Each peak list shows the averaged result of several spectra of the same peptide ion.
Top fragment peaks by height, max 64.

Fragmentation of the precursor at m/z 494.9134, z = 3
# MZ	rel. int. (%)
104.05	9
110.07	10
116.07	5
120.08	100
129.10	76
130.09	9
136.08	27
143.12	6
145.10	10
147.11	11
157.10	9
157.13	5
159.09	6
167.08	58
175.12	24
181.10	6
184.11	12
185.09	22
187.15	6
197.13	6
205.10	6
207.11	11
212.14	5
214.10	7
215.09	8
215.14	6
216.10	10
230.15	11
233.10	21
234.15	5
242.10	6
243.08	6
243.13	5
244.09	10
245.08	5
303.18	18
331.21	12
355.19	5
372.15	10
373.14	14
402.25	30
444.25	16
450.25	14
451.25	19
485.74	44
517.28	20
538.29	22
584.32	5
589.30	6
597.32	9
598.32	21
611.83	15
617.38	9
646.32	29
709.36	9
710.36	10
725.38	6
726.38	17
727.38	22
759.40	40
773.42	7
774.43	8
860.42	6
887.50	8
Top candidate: EMFSTKLEDAGVR
ID confidence: 99%
Chemical formula: C63H103N17O22S
Theoretical neutral mass: 1481.7184 Da
Matched intensity: 38%
Organism: Escherichia coli
Order not shown by the fragments: E1-M2, S4-T5, G11-V12
Annotated peaks: 104.05: imm M, 120.08: imm F, 175.12: y1, 233.10: a2, 243.08: b2-H2O, 244.09: int DAG, 331.21: y3, 373.14: int EDAG, 402.25: y4, 444.25: y8++, 517.28: y5, 538.29: y10++, 611.83: y11++, 646.32: y6, 759.40: y7, 887.50: y8

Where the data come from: The sample comes from Escherichia coli. Dissociation method: HCD.